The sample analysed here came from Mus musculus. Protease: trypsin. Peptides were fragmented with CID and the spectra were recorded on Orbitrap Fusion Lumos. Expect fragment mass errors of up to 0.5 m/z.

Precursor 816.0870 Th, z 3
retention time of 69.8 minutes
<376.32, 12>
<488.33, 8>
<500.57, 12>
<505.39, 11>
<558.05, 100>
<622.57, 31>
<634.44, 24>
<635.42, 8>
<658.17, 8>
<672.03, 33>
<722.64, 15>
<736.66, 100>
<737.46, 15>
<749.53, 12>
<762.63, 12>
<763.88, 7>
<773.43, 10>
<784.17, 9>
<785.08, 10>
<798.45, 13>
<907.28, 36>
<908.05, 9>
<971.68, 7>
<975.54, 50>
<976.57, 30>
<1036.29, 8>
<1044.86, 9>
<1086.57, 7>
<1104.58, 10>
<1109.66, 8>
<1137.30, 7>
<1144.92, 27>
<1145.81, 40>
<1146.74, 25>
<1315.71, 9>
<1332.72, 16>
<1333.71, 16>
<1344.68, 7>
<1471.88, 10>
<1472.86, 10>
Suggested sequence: (tmt)-EGK(tmt)PEDEVEPEDEEK(tmt) 99%
PTMs: a TMT 6/10/11-plex tag on the N-terminus, a TMT 6/10/11-plex tag on K3 and a TMT 6/10/11-plex tag on K15 | Error: +1.0 ppm | Neutral mass: 2445.239 Da
Peaks accounted for:
<376.32, 12> <y1>
<488.33, 8> <y2-NH3 or y6²⁺>
<500.57, 12> <b5²⁺>
<505.39, 11> <y2>
<558.05, 100> <b6²⁺>
<622.57, 31> <b7²⁺>
<634.44, 24> <y3>
<635.42, 8> <y3 isotope>
<658.17, 8> <unknown>
<672.03, 33> <b8²⁺>
<722.64, 15> <unknown>
<736.66, 100> <b9²⁺>
<737.46, 15> <unknown>
<749.53, 12> <y4>
<762.63, 12> <unknown>
<763.88, 7> <unknown>
<773.43, 10> <b3>
<784.17, 9> <unknown>
<785.08, 10> <b10²⁺>
<798.45, 13> <unknown>
<907.28, 36> <b12²⁺>
<908.05, 9> <unknown>
<971.68, 7> <unknown>
<975.54, 50> <y6>
<976.57, 30> <y6 isotope>
<1036.29, 8> <b14²⁺>
<1044.86, 9> <y14²⁺>
<1086.57, 7> <y7-H2O>
<1104.58, 10> <y7>
<1109.66, 8> <unknown>
<1137.30, 7> <unknown>
<1144.92, 27> <unknown>
<1145.81, 40> <unknown>
<1146.74, 25> <unknown>
<1315.71, 9> <y9-NH3>
<1332.72, 16> <y9>
<1333.71, 16> <y9 isotope>
<1344.68, 7> <unknown>
<1471.88, 10> <b9>
<1472.86, 10> <b9 isotope>